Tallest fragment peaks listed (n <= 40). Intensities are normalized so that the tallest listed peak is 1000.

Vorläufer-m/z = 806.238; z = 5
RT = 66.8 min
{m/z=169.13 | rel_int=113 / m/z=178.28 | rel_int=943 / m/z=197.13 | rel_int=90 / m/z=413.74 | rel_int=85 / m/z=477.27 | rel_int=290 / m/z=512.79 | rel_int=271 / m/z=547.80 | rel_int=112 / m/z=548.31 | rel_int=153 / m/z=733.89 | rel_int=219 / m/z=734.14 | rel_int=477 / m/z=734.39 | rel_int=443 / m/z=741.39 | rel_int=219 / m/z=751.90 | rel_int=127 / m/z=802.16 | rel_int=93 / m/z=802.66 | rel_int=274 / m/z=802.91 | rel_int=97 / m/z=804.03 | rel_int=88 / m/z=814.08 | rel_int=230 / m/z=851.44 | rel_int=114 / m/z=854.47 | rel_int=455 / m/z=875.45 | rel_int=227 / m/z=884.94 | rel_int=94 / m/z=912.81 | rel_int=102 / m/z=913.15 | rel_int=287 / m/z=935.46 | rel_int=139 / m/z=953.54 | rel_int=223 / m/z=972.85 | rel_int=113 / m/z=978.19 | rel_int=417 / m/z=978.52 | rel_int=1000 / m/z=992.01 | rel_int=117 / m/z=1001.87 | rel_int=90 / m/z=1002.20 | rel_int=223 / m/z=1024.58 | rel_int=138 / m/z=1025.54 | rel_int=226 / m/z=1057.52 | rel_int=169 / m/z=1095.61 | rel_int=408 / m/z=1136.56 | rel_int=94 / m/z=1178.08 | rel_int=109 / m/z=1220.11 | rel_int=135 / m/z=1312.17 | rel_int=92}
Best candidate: AIVRDGEIVAAPVLALSLSFDHRMIDGATAQNALNHIK - 60%; or another sequence or form - 40%
Neutral mass: 4026.154 Da
Peak assignments:
{m/z=169.13 | rel_int=113 | assignment=? / m/z=178.28 | rel_int=943 | assignment=? / m/z=197.13 | rel_int=90 | assignment=? / m/z=413.74 | rel_int=85 | assignment=? / m/z=477.27 | rel_int=290 | assignment=b9²⁺ / m/z=512.79 | rel_int=271 | assignment=b10²⁺ / m/z=547.80 | rel_int=112 | assignment=? / m/z=548.31 | rel_int=153 | assignment=b11²⁺ / m/z=733.89 | rel_int=219 | assignment=? / m/z=734.14 | rel_int=477 | assignment=? / m/z=734.39 | rel_int=443 | assignment=? / m/z=741.39 | rel_int=219 | assignment=b7 / m/z=751.90 | rel_int=127 | assignment=? / m/z=802.16 | rel_int=93 | assignment=? / m/z=802.66 | rel_int=274 | assignment=? / m/z=802.91 | rel_int=97 | assignment=? / m/z=804.03 | rel_int=88 | assignment=? / m/z=814.08 | rel_int=230 | assignment=? / m/z=851.44 | rel_int=114 | assignment=y23³⁺ / m/z=854.47 | rel_int=455 | assignment=b8 / m/z=875.45 | rel_int=227 | assignment=? / m/z=884.94 | rel_int=94 | assignment=? / m/z=912.81 | rel_int=102 | assignment=y25³⁺ / m/z=913.15 | rel_int=287 | assignment=y25³⁺+i / m/z=935.46 | rel_int=139 | assignment=? / m/z=953.54 | rel_int=223 | assignment=b9 / m/z=972.85 | rel_int=113 | assignment=? / m/z=978.19 | rel_int=417 | assignment=y27³⁺ / m/z=978.52 | rel_int=1000 | assignment=y27³⁺+i / m/z=992.01 | rel_int=117 | assignment=? / m/z=1001.87 | rel_int=90 | assignment=y28³⁺ / m/z=1002.20 | rel_int=223 | assignment=y28³⁺+i / m/z=1024.58 | rel_int=138 | assignment=b10 / m/z=1025.54 | rel_int=226 | assignment=y29³⁺ / m/z=1057.52 | rel_int=169 | assignment=? / m/z=1095.61 | rel_int=408 | assignment=b11 / m/z=1136.56 | rel_int=94 | assignment=? / m/z=1178.08 | rel_int=109 | assignment=? / m/z=1220.11 | rel_int=135 | assignment=y22²⁺ / m/z=1312.17 | rel_int=92 | assignment=y24²⁺}

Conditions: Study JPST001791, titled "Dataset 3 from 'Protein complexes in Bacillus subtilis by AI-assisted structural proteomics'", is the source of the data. The material is from Bacillus subtilis subsp. subtilis str. 168. Sample details: strain: 168; material: cells, soluble proteome; treatment: in-cell crosslinking with DSSO; extract: crosslinked peptides enriched by cation exchange and size exclusion chromatography. Protein cleavage by trypsin. The instrument in this experiment was Orbitrap Fusion Lumos.